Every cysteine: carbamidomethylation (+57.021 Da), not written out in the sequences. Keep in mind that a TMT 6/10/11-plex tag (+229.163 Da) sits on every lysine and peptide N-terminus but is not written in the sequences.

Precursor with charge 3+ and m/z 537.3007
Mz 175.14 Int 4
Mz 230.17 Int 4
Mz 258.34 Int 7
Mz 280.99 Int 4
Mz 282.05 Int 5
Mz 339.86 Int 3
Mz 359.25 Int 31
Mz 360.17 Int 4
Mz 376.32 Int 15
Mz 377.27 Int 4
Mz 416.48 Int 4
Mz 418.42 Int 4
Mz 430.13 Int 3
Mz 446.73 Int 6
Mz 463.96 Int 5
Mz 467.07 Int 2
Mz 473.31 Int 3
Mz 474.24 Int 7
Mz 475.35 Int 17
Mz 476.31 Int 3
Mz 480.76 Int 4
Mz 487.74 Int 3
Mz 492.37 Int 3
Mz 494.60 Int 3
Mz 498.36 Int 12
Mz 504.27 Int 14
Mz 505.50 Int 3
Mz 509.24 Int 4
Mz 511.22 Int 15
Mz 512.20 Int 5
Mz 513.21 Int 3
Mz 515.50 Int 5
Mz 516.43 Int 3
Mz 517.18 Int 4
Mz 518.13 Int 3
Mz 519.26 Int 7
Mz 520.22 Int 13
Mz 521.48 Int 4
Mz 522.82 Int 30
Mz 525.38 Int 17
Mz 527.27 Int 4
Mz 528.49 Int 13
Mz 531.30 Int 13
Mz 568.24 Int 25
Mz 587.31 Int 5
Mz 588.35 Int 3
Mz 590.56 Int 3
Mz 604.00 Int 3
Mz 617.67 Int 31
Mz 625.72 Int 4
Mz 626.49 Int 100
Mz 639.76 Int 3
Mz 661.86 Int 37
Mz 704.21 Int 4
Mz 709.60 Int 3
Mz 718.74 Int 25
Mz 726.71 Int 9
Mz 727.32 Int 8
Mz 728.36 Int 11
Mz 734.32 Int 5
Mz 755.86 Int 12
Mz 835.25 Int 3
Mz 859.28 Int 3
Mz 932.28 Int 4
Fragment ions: 626.49 y10++ or b8++, 661.86 b9++, 359.25 y3 or b1, 718.74 b10++, 531.30 prec-H2O+++, 498.36 b2-NH3, 474.24 y4, 734.32 y6, 587.31 y5, 175.14 y1, 418.42 y7++
Plausible peptides: {"ERYPTFIDALR": "99%"}
Modified residues: only the fixed ones; Chemical formula: C71[13C]4H117N18[15N]O20; Calculated mass: 1608.8827 Da; Precursor error: -1.5 ppm; Intensity explained: 39%; Backbone bonds with an ion: 6 of 10; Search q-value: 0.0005; Protein match: Pescadillo homolog (PES1, O00541); Residues: 122-132; Order not shown by the fragments: E1-P4, D8-A9

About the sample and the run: Material from Homo sapiens was analysed. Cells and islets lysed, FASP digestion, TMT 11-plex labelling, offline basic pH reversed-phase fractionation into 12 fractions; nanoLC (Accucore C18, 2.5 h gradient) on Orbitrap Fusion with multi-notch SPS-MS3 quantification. Recorded for this sample: run type: fraction series; material: hiPSC-derived pancreatic endocrine cells and adult pancreatic islets (mixed in TMT pool); extract: basic pH reversed-phase peptide fraction. Proteins were subjected to digestion with trypsin. The mass spectrometer used was Orbitrap Fusion, with CID as the fragmentation method. Fragment tolerance: 0.5 m/z.